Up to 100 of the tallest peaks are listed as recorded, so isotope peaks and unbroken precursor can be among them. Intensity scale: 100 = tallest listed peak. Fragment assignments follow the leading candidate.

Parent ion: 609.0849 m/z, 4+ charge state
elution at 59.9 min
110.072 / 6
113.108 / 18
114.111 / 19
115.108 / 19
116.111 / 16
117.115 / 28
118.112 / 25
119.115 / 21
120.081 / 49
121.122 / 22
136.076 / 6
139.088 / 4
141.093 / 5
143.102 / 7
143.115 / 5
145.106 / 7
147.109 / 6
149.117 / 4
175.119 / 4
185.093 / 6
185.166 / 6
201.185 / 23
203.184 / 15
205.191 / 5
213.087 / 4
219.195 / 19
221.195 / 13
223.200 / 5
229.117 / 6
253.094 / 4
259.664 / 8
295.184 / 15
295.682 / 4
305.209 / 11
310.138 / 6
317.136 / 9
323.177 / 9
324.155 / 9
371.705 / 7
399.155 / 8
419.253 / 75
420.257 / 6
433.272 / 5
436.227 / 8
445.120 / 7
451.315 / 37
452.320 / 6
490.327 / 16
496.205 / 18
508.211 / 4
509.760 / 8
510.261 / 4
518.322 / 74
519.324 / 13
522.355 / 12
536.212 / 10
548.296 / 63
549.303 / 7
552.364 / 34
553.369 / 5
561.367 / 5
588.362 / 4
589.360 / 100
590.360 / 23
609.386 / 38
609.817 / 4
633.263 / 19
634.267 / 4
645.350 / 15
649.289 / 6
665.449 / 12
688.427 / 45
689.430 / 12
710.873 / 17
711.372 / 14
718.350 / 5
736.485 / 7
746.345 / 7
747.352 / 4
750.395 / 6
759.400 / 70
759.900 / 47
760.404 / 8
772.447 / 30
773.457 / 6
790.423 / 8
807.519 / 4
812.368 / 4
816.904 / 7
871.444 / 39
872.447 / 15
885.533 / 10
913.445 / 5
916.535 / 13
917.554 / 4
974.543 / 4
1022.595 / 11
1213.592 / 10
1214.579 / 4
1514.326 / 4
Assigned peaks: y_1 at 451.315, y_2 at 522.355, y_4 at 772.447, y_5 at 885.533, y_6 at 1022.595, y_10 2+ at 710.873, y_11 2+ at 759.400, y_12 2+ at 816.904, b_1 at 419.253, b_2 at 518.322, b_3 at 589.360, b_4 at 688.427, b_6 at 916.535, y_11-H2O 2+ at 750.395, a_2 at 490.327, a_3 at 561.367, int. DP-CO at 185.093, int. DP at 213.087, int. LD at 229.117, int. DH at 253.094, int. DPP at 310.138, int. PDAD at 399.155, int. PPDAD at 496.205, int. PDADH at 536.212, int. PPDADH at 633.263, int. PDADHL at 649.289, H immonium at 110.072, Y immonium at 136.076, intact tag at 305.209, tag reporter at 113.108, tag reporter at 114.111, tag reporter at 115.108, tag reporter at 116.111, tag reporter at 117.115, tag reporter at 118.112, tag reporter at 119.115, tag reporter at 121.122, b_1 isotope at 420.257, y_1 isotope at 452.320, b_2 isotope at 519.324, b_3 isotope at 590.360, int. PPDADH isotope at 634.267, b_4 isotope at 689.430, y_10 2+ isotope at 711.372, y_11 2+ isotope at 759.900, y_11 2+ 2nd isotope at 760.404, y_4 isotope at 773.457
Candidates:
* [+304.2054]-NVAVLDPPDADHLYSAK[+304.2054] 99%
Formula: C95[13C]14H173N27[15N]2O33; Explained intensity: 62%; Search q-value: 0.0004; Observed mass: 2432.310 Da

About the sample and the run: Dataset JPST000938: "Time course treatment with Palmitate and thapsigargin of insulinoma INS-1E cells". The material is from Rattus rattus. Sample details: material: INS-1E insulinoma cells; strain: INS-1E. Digestion: trypsin. Instrument = LTQ Orbitrap Velos; fragmentation = HCD.